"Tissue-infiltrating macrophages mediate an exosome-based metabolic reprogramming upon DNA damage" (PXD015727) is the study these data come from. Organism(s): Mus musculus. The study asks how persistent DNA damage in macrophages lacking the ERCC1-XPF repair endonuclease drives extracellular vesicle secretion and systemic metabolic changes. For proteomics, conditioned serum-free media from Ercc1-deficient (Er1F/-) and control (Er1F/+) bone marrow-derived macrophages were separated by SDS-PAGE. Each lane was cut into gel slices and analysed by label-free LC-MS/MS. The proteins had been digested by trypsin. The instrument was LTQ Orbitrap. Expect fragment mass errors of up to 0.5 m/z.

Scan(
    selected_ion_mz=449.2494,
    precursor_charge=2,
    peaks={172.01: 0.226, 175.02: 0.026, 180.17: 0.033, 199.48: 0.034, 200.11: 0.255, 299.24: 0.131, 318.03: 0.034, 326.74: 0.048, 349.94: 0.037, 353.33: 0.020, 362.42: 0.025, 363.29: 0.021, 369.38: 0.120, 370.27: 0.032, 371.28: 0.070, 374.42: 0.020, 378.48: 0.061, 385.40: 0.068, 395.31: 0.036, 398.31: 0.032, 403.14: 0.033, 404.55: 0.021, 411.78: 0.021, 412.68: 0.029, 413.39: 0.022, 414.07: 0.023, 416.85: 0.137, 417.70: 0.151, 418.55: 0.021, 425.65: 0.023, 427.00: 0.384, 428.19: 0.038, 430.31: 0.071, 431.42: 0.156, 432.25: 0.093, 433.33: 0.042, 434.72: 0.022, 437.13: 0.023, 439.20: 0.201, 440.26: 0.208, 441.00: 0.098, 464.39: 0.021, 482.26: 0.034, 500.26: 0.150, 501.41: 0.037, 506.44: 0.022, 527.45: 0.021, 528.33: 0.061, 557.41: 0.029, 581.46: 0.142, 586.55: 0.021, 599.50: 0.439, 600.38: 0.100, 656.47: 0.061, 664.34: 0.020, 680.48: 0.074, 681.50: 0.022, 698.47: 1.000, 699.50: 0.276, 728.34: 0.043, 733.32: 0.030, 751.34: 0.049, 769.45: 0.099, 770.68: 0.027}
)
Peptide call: [+57.0215]-AAVVESHK - 0.85
PTMs: carbamidomethylation on the N-terminus
Precursor mass error: +14.1 ppm
Intensity explained: 52%
Backbone bonds with an ion: 5 of 7
Protein: Glutathione reductase, mitochondrial (Gsr, P47791)
Protein's organism: Mus musculus
Neutral mass: 896.484 Da
Stretches of unproven order: S6-K8
Assigned peaks:
mz,ion
200.11,b2
299.24,b3
353.33,y3-H2O
371.28,y3
398.31,b4
440.26,precursor-H2O^2+
482.26,y4-H2O
500.26,y4
501.41,y4 iso1
527.45,b5
581.46,y5-H2O
599.50,y5
600.38,y5 iso1
680.48,y6-H2O
698.47,y6
699.50,y6 iso1
769.45,y7